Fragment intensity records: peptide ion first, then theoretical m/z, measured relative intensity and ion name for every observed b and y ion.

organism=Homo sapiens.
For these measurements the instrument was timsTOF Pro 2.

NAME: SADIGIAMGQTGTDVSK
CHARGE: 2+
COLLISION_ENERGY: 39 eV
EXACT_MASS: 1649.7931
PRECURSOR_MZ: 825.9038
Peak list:
234.145,100 = y2
628.330,21 = b7
892.437,71 = y9
1045.498,53 = b11
1094.515,80 = y11
1264.620,53 = y13

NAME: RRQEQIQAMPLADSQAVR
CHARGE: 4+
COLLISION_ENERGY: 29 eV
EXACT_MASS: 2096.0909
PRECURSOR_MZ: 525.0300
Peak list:
274.187,21 = y2
345.224,18 = y3
441.268,24 = b3
470.260,21 = b7(2+)
473.283,31 = y4
505.778,36 = b8(2+)
560.315,42 = y5
571.298,100 = b9(2+)
675.342,19 = y6
676.367,34 = b11(2+)
711.885,36 = b12(2+)
746.379,49 = y7
769.399,15 = b13(2+)
859.463,9 = y8
956.516,10 = y9

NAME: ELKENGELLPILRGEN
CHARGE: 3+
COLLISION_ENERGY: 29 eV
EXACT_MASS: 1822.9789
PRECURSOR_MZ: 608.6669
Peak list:
399.727,44 = y7(2+)
456.269,59 = y8(2+)
457.235,50 = b8(2+)
513.777,55 = b9(2+)
588.310,71 = y5
671.336,44 = b6
701.394,55 = y6
798.447,100 = y7
800.378,62 = b7
846.470,45 = b15(2+)
911.531,74 = y8
913.463,29 = b8
1026.547,86 = b9

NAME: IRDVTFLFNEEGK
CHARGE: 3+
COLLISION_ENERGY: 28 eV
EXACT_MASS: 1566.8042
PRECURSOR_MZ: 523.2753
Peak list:
333.177,50 = y3
362.169,73 = y6(2+)
385.219,51 = b3
484.288,52 = b4
576.262,40 = y5
585.336,58 = b5
711.357,63 = b12(2+)
723.331,30 = y6
732.404,100 = b6
836.415,45 = y7
845.488,60 = b7
983.483,60 = y8

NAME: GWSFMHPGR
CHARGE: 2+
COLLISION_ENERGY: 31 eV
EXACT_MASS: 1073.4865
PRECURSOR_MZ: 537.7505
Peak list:
329.193,76 = y3
331.140,55 = b3
466.252,84 = y4
597.293,100 = y5
744.361,57 = y6
746.308,51 = b6
831.393,61 = y7

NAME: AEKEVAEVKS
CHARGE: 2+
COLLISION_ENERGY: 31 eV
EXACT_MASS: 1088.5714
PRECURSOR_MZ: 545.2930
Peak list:
333.213,90 = y3
458.225,74 = b4
462.256,90 = y4
533.293,29 = y5
557.293,41 = b5
632.361,57 = y6
757.373,100 = b7
761.404,58 = y7
856.441,67 = b8
889.499,27 = y8

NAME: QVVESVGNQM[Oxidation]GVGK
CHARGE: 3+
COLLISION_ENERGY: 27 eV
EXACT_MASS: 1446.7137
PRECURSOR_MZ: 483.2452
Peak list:
327.203,54 = b3
453.229,75 = y9(2+)
456.245,64 = b4
496.745,100 = y10(2+)
507.260,32 = y5
543.277,34 = b5
905.451,35 = y9
992.483,45 = y10
1121.526,77 = y11

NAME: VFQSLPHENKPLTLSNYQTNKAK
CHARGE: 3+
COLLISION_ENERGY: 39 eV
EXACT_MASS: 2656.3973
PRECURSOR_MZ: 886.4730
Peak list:
375.203,56 = b3
802.943,82 = b14(2+)
809.430,42 = b7
860.473,100 = y15(2+)
1042.050,47 = y18(2+)
1053.532,35 = y9
1166.616,56 = y10
1180.611,49 = b10

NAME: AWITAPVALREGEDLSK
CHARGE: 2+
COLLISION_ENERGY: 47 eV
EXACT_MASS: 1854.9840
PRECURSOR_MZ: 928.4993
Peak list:
258.124,72 = b2
347.229,67 = y3
462.256,68 = y4
472.255,10 = b4
543.293,87 = b5
648.320,91 = y6
1117.585,100 = y10
1313.706,57 = y12
1384.743,82 = y13
1485.791,82 = y14
1509.770,69 = b14
1598.875,41 = y15

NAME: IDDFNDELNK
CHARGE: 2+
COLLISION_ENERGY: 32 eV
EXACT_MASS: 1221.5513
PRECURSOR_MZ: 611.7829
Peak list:
229.118,38 = b2
261.156,18 = y2
344.145,46 = b3
503.282,22 = y4
618.309,51 = y5
732.352,37 = y6
849.326,11 = b7
879.421,26 = y7
994.448,17 = y8
1109.475,100 = y9

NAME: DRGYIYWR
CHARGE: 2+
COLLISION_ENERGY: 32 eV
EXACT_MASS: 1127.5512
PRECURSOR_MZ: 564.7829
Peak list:
492.220,49 = b4
524.262,57 = y3
605.304,49 = b5
637.346,41 = y4
768.367,100 = b6
800.409,10 = y5
857.430,38 = y6